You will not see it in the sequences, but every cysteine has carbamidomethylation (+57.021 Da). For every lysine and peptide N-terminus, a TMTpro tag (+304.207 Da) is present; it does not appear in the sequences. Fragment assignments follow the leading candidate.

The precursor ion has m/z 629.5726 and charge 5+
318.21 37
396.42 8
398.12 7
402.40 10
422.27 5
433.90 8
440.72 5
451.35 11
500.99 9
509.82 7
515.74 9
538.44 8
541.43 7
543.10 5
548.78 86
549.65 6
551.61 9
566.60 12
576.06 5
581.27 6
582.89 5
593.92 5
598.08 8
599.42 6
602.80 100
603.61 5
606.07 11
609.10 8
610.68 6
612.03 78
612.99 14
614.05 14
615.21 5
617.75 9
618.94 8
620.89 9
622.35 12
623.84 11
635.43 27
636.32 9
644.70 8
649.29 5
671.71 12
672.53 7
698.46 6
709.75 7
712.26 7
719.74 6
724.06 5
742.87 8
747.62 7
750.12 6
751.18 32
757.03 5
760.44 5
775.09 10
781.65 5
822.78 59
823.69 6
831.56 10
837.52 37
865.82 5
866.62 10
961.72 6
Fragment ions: {"y1 +K": 451.35, "y2 +S": 538.44, "y3 +P": 635.43, "y3++": 318.21, "y5++ +PA": 402.40, "y8++ +LTN": 566.60, "y12++": 751.18, "y17++": 961.72, "b6++": 612.03, "b11++": 822.78, "y3 M+1": 636.32}
Candidate sequences:
1. LPTSSKPPGAVPSNALTNPAPSK [strong]
Mods: only the fixed ones | Formula: C122[13C]21H238N30[15N]6O41 | Monoisotopic mass: 3142.8172 Da | Precursor mass error: +3.0 ppm | Taxon: Homo sapiens | Precursor neutral mass: 3142.827 Da

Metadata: Taxonomy: Homo sapiens. Sample conditions: strain: HEK293A; material: cells; extract: streptavidin pulldown of biotinylated proteins; multiplexed conditions: Galphaq(Q209L)-TurboID, Galphaq(wild type)-TurboID, TurboID-CaaX control. enzyme=trypsin. Measured on Orbitrap Fusion (CID). Fragment masses are of low resolution, good to about 0.5 m/z.